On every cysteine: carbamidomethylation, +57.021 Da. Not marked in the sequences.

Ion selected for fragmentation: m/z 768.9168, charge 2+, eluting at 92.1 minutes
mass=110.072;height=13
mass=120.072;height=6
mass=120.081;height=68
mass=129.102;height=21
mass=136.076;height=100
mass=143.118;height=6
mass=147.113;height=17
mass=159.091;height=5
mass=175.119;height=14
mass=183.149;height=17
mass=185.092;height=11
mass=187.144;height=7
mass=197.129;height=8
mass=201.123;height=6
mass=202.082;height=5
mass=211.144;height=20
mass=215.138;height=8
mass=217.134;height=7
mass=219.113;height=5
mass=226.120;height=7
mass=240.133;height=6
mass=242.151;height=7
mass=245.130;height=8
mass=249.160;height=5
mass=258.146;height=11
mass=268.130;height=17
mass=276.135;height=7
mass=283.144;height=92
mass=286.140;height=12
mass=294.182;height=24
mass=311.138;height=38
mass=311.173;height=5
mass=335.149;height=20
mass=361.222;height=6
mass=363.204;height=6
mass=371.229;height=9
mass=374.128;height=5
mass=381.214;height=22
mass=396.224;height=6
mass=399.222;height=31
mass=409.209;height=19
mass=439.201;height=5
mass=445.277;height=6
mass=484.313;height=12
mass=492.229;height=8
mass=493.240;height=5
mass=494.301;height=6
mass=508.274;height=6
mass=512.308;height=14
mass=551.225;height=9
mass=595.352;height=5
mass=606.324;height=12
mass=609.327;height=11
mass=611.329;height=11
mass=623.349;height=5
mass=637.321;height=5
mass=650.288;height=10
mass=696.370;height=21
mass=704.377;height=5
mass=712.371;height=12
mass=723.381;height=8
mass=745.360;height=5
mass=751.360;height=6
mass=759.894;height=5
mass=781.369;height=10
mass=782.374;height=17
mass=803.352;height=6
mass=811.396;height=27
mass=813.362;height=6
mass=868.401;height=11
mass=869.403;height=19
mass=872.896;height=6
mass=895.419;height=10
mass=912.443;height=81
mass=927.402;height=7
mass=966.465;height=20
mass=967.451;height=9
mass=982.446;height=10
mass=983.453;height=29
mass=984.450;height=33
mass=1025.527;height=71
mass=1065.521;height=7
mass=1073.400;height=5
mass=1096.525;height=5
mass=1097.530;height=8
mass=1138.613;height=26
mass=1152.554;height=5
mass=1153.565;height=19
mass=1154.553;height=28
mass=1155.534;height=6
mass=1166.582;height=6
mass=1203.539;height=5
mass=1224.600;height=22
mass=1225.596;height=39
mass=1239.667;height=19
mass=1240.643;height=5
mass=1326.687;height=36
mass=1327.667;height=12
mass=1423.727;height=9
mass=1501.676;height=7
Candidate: IPSTLITDSSIAYR
ID confidence: 0.99
Monoisotopic mass: 1535.8195 Da; Matched intensity: 39%; Bonds covered: 10 of 13; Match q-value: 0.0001; Neutral mass: 1535.819 Da; Stretches of unproven order: S10-Y13
Interpreted peaks: y1 175.12; y5 609.33; y6 696.37; y7 811.40; y8 912.44; y9 1025.53; y10 1138.61; y11 1239.67; y12 1326.69; y13 1423.73; y13²⁺ 712.37; b2 211.14; b4 399.22; b5 512.31; y8-NH3 895.42; y11-H2O²⁺ 611.33; b4-H2O 381.21; b5-H2O 494.30; a2 183.15; a4 371.23; a5 484.31; internal PST-H2O 268.13; internal PST 286.14; imm Y 136.08

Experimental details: Cleaved with trypsin. Fragmentation was done with HCD.